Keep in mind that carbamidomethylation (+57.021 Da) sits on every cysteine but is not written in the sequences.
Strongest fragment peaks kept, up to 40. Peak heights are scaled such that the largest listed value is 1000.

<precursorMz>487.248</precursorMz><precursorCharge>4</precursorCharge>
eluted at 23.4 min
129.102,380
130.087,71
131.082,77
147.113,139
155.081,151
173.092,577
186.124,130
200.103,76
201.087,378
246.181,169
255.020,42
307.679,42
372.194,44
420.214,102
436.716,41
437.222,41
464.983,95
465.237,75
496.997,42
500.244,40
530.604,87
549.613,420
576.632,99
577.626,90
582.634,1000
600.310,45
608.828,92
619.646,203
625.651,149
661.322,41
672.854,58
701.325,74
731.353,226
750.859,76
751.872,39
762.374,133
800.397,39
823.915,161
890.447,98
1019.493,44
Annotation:
129.102,y1-H2O+
130.087,y1-NH3+
147.113,y1+
173.092,a2+
186.124,int(GK)
201.087,b2+
246.181,y2+
307.679,y5-H2O++
530.604,y13+++
549.613,y14+++
582.634,y15+++
625.651,y16+++
731.353,y12++
823.915,y14++
890.447,y7+
1019.493,y8+
Best candidate: AEVGKGEQKEEEEKEVK (confidence 99%)
Chemical formula: C81H136N22O33; Intensity explained: 69%; Stretches of unproven order: G6-K9, E11-E15

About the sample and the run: The sample was sourced from Homo sapiens. The proteins had been digested by trypsin. These are HCD spectra.